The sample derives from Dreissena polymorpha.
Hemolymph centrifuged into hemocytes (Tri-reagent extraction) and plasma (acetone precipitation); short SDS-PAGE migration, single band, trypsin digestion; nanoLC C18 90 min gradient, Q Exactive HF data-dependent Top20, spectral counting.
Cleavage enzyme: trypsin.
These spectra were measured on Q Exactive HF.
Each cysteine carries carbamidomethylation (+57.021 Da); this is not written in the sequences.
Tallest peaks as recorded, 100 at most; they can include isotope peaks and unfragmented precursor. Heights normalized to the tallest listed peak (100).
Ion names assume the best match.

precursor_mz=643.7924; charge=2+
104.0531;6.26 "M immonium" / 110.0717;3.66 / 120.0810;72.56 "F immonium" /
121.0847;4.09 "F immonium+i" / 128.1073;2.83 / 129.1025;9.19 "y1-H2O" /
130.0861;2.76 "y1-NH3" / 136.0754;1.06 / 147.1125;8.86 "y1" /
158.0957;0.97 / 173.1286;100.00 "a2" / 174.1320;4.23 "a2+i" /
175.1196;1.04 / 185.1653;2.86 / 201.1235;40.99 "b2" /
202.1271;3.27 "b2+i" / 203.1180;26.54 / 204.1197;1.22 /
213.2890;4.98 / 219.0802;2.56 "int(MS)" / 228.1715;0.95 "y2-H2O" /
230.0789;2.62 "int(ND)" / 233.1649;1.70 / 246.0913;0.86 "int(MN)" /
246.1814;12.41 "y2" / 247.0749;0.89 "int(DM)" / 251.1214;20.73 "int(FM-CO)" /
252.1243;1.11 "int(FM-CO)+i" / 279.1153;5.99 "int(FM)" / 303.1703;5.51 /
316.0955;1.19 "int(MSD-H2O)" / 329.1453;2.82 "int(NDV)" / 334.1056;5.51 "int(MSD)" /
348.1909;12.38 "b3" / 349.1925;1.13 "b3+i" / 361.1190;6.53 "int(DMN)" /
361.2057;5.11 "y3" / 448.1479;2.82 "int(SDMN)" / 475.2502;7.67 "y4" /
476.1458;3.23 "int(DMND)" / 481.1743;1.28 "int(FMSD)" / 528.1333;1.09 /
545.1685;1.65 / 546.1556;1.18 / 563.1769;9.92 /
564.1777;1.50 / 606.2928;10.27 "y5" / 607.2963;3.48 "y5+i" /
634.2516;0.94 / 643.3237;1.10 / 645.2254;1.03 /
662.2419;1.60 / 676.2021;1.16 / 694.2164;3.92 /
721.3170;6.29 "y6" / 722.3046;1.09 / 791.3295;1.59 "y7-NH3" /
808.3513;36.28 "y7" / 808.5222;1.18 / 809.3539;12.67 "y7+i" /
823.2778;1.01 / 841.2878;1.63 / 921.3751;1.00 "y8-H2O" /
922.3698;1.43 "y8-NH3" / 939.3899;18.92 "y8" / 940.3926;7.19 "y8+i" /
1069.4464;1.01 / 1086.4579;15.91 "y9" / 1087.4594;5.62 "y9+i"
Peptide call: SLFMSDMNDVK
Confidence: 99%
Modified residues: none; Elemental formula: C54H87N13O19S2; Precursor error: +1.5 ppm; Matched intensity: 85%; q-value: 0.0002; Protein match: Uncharacterized protein (DPMN_154730, A0A9D4FLN7); Location: 410-420; Species: Dreissena polymorpha